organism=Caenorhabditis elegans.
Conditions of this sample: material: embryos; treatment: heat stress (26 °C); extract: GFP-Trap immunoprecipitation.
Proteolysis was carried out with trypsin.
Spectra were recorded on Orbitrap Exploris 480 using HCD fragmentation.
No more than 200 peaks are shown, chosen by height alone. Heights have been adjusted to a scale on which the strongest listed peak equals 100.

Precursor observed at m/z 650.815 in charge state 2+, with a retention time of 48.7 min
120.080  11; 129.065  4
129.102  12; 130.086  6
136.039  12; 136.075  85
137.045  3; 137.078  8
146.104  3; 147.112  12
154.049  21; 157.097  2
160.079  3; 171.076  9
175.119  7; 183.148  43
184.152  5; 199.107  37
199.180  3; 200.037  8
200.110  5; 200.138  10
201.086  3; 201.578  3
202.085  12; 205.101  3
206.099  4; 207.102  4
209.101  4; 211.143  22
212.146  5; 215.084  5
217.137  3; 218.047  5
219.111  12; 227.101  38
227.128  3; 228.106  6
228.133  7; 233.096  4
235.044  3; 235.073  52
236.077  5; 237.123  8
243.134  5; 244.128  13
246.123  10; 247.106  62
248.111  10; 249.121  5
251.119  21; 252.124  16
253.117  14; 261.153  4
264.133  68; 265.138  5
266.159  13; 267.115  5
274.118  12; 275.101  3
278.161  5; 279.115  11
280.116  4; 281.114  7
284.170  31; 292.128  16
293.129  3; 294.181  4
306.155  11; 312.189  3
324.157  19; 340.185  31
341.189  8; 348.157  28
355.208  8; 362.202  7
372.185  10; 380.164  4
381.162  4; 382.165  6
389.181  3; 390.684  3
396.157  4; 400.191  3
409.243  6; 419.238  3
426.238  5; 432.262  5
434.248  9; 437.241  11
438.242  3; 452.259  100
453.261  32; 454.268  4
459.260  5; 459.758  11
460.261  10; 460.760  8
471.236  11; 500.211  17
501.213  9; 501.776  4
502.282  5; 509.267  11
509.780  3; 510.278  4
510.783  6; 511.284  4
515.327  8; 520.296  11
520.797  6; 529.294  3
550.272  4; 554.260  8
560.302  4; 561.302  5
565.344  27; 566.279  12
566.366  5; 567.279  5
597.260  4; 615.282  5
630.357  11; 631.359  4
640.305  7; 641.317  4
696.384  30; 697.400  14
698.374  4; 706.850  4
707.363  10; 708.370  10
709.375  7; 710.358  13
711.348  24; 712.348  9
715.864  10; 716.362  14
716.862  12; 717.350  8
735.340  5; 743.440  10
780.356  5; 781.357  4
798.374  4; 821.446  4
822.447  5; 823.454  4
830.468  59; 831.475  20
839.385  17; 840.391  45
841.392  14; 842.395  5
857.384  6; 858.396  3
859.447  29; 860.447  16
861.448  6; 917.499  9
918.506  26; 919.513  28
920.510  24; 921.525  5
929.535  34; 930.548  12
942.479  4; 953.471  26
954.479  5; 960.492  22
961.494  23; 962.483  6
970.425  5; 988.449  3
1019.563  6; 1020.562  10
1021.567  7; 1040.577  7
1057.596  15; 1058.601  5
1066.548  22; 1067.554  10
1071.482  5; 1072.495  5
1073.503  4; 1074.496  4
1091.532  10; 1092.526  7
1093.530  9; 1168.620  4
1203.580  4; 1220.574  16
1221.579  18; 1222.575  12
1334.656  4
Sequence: SM[+15.9949]LLEAMFNTK
Probability: 0.90
Mods: oxidation on M2
Elemental formula: C56H93N13O18S2
Intensity explained: 14%
From protein: Exportin-2 (xpo-2, Q965V4)
Location: 88-98
Species: Caenorhabditis elegans
Neutral mass: 1299.615 Da
Peak annotations:
mz,ion
120.080,immonium F
129.102,y1-H2O+
130.086,y1-NH3+
147.112,y1+
171.076,b2-CH4SO+
235.073,b2+
236.077,b2+ iso1
348.157,b3+
362.202,y3+
509.267,y4+
640.305,y5+
711.348,y6+
712.348,y6+ iso1
840.391,y7+
841.392,y7+ iso1
842.395,y7+ iso2
953.471,y8+
954.479,y8+ iso1
1066.548,y9+
1067.554,y9+ iso1